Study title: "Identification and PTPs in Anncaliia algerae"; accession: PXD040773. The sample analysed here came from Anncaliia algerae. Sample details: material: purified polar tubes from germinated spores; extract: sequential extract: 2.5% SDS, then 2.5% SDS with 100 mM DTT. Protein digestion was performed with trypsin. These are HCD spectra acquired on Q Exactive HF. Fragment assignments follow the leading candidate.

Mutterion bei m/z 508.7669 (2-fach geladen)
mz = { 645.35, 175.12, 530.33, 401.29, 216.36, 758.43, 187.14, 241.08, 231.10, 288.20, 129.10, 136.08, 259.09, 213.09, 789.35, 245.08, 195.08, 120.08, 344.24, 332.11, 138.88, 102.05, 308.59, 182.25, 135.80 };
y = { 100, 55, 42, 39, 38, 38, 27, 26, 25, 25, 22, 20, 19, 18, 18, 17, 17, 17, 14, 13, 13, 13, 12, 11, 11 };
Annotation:
102.05 a1
175.12 y1
231.10 a2
241.08 b2-18
245.08 DE internal
259.09 b2
288.20 y2
401.29 y3
530.33 y4
645.35 y5
758.43 y6
Peptide: EEIDELIR
How sure: secure
Calculated mass: 1015.5186 Da
Intensity explained: 61%
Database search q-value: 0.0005
Protein match: Uncharacterized protein (H312_03032, A0A059EXF8)
Location: 327-334
Protein's organism: Anncaliia algerae
Residues whose order the peaks leave open: none